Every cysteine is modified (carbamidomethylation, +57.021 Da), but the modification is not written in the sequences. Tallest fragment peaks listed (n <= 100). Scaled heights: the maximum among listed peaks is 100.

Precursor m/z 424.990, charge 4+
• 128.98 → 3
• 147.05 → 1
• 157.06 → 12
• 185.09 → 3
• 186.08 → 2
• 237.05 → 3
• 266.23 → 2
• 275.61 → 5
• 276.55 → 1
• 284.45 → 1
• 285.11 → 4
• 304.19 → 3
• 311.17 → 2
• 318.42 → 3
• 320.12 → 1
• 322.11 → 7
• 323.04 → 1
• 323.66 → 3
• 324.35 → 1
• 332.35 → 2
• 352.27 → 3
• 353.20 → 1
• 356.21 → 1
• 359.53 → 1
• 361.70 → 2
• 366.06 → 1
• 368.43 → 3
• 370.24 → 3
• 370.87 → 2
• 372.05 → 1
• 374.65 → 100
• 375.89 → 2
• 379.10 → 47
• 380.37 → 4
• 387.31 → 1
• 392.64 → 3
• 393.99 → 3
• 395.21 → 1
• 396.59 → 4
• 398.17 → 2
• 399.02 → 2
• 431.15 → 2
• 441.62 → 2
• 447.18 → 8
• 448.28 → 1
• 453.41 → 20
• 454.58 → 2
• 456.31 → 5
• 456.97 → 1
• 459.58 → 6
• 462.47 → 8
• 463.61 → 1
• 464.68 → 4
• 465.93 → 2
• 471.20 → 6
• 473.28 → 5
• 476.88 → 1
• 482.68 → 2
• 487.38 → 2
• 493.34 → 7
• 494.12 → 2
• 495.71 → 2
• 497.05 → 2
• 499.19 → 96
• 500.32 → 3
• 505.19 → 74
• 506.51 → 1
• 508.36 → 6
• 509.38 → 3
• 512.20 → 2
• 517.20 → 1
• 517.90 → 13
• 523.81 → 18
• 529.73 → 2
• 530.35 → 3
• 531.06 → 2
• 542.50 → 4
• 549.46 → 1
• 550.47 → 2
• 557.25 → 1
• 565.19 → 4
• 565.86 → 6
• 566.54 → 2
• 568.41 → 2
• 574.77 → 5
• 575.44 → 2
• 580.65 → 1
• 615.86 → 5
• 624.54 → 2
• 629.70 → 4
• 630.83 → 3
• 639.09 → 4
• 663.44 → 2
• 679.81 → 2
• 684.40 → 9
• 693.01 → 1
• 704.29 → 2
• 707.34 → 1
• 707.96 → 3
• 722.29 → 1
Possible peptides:
- AIHVKGQLPNAHFHK (prob. 0.99)
Modifications: none | Molecular formula: C78H121N25O18 | Share of listed intensity explained: 16% | Cleavages seen: 2 of 14 | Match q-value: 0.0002 | Source protein: Large ribosomal subunit protein eL13 (rpl13, O74175) | Taxon: Schizosaccharomyces pombe | Neutral mass: 1695.931 Da
Labelled peaks:
157.06	a2
185.09	b2
505.19	y13+++
517.90	b14+++

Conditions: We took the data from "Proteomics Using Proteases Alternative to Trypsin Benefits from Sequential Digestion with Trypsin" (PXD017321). Source species: Schizosaccharomyces pombe OY26. The sample: strain: oy26; material: whole cell lysate; extract: in-gel digest with AspN. The peptides come from proteins digested with Asp-N. The instrument in this experiment was LTQ Orbitrap Elite; ions were fragmented by CID. Fragment masses are of low resolution, good to about 0.5 m/z.